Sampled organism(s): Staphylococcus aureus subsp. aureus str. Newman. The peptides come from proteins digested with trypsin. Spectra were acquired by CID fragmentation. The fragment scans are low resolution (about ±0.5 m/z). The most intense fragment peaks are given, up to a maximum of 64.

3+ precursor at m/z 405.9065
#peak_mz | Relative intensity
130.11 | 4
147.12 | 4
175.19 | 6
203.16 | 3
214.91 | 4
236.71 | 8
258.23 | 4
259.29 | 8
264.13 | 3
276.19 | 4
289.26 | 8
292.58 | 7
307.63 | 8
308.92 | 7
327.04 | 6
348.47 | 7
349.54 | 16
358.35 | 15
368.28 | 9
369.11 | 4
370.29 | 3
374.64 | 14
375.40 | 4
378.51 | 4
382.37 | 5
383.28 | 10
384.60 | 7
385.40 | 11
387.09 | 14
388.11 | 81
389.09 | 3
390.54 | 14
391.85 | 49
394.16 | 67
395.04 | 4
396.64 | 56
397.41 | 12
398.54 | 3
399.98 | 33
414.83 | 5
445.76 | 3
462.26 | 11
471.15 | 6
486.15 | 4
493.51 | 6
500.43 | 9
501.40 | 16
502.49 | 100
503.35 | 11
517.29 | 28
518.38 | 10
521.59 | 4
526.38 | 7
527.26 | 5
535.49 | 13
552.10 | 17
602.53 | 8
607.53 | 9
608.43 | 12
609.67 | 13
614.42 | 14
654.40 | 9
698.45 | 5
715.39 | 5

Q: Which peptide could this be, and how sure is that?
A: TRELNTLLQK - 99%

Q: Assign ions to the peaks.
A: 388.11 (y3); 399.98 (precursor-H2O 3+); 501.40 (y4); 358.35 (b6 2+); 387.09 (b3); 614.42 (b5); 535.49 (b9 2+); 500.43 (b4); 307.63 (b5 2+); 602.53 (y5); 414.83 (b7 2+); 715.39 (b6); 147.12 (y1); 389.09 (y3 isotope)

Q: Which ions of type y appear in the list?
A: y1, y3, y4 and y5.

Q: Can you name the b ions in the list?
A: b3, b4, b5, b6, b7 and b9.

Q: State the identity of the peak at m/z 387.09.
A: The peak at m/z 387.09 is b3: the first 3 residues (TRE), charge 1+.

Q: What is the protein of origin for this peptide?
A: Global transcriptional regulator CodY (codY, A6QGF5), residues 7 to 16.